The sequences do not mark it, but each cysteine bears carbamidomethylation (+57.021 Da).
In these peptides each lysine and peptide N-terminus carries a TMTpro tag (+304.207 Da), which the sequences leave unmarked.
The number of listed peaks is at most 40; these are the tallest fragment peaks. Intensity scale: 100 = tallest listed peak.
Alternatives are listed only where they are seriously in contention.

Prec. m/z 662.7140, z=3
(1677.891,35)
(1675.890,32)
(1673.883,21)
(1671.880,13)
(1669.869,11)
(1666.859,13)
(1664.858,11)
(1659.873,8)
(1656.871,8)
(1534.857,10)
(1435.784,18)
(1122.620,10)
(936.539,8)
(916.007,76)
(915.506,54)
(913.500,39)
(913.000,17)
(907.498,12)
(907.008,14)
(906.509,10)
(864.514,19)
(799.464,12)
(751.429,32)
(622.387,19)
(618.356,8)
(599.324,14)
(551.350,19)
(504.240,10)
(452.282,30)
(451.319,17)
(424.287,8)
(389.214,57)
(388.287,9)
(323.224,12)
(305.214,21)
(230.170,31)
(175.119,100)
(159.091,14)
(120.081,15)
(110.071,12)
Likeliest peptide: FVAELWKDVDR
ID confidence: very high
Formula: C80[13C]14H146N18[15N]4O24 | Share of listed intensity explained: 49% | Bonds covered: 9 of 10 | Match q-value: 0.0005 | From protein: Myosin-10 (MYH10, P35580) | Location: 614-624 | Organism: Homo sapiens
Fragment matches:
mz,ion
120.081,F immonium
159.091,W immonium
175.119,y1
305.214,tag ion
389.214,y3
424.287,a1
452.282,b1
504.240,y4
551.350,b2
618.356,y7^2
622.387,b3
751.429,b4
799.464,b8^2
864.514,b5
906.509,b10^2
907.008,b10^2 isotope
936.539,y5
1122.620,y6
1435.784,y9
1534.857,y10

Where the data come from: The sample was sourced from Homo sapiens. Proteins were cut into peptides with trypsin. The spectra come from Orbitrap Exploris 480, and fragmentation was by HCD.